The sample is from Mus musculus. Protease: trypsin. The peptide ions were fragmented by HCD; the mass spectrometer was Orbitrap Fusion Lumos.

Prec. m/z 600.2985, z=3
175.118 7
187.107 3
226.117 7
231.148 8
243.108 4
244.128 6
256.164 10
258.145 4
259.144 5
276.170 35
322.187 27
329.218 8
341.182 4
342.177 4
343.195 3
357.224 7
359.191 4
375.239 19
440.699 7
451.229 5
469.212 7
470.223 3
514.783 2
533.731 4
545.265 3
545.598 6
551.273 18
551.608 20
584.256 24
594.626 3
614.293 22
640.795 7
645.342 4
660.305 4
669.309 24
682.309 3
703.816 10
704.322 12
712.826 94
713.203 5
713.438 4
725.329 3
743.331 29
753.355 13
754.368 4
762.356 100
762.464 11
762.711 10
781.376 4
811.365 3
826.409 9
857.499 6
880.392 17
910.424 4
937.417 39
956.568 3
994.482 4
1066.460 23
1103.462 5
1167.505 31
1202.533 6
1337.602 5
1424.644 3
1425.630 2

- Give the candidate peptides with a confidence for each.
  FKVSGLTEGHEYEFR (0.99)

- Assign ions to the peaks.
  y1 175.12, int. VS 187.11, y3++ 226.12, int. VSG 244.13, int. SGL 258.15, b2-NH3 259.14, b2 276.17, y2 322.19, b3-H2O 357.22, int. SGLT 359.19, b3 375.24, y6++ 440.70, y3 451.23, y7++ 469.21, y8++ 533.73, y14+++ 551.27, y14+++ iso1 551.61, y9++ 584.26, p-NH3+++ 594.63, y4 614.29, y10++ 640.80, y11-H2O++ 660.31, y11++ 669.31, y12-H2O++ 703.82, y12-H2O++ iso1 704.32, y12++ 712.83, y5-H2O 725.33, y5 743.33, y13-H2O++ 753.36, y13++ 762.36, y14++ 826.41, y6 880.39, y7 937.42, y8 1066.46, y9 1167.51, y11 1337.60, y12 1424.64